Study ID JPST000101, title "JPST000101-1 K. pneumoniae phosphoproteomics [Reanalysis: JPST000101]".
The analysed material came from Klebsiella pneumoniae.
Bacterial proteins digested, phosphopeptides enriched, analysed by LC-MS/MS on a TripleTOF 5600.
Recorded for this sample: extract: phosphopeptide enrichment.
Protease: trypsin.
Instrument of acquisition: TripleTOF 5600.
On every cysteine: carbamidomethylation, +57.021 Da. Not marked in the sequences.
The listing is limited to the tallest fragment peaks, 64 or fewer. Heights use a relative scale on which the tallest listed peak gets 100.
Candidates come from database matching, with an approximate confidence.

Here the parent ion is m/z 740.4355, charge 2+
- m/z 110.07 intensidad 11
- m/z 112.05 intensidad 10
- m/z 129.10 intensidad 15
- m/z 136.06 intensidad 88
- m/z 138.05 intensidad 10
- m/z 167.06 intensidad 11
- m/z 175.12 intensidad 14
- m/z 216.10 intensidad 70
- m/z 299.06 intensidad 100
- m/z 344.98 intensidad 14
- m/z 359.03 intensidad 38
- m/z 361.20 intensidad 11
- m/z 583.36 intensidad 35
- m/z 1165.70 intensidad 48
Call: SQVPAATNKPVVLR [60%]
Matched peaks:
175.12: y1
1165.70: y11
583.36: y11^2
216.10: b2